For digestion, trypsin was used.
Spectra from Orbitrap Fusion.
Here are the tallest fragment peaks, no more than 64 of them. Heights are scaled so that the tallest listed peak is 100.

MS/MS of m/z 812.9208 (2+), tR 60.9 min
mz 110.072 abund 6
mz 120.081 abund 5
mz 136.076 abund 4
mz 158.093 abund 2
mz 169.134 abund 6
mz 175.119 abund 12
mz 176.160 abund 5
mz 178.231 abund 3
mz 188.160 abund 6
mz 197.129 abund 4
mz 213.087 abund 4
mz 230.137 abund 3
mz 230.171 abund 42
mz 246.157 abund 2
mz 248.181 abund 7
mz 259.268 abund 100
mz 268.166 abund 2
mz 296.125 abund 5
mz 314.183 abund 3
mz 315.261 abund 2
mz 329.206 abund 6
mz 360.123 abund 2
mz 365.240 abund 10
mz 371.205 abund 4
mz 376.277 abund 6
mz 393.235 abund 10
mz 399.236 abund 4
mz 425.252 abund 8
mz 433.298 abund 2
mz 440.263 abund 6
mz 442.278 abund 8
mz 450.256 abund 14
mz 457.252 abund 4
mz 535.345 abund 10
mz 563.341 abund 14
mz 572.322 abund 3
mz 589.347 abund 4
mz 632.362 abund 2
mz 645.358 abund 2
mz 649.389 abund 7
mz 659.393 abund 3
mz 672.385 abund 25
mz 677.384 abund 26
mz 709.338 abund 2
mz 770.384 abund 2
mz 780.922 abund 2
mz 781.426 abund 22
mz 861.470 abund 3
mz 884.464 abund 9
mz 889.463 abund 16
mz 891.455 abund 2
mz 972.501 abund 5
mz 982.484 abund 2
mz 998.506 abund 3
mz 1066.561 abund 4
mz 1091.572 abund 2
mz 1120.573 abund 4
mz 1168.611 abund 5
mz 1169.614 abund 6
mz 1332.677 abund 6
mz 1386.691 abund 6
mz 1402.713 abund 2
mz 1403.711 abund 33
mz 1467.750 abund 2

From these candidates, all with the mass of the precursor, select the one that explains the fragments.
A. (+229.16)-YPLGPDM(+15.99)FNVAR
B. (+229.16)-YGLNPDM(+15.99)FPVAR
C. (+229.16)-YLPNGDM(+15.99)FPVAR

B, that is, (+229.16)-YGLNPDM(+15.99)FPVAR.

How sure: confident, 99%
Peak labels: whole tag at 230.171, b4 at 677.384, y6-CH4SO at 672.385, b6 at 889.463, b2 at 450.256, b3 at 563.341, y1 at 175.119, a1 at 365.240, b1 at 393.235, a3 at 535.345, y8-CH4SO at 884.464, y4 at 442.278, y4-NH3 at 425.252, a4 at 649.389, y11-CH4SO iso1 at 1169.614, y11-CH4SO at 1168.611, imm. F at 120.081, b7-CH4SO at 972.501, y5 at 589.347, imm. Y at 136.076, a6 at 861.470, y9-CH4SO at 998.506, y5-NH3 at 572.322, y1-NH3 at 158.093, int. PVA at 268.166, int. PDM(+15.99) at 360.123, y2 at 246.157, precursor-CH4SO^2 at 780.922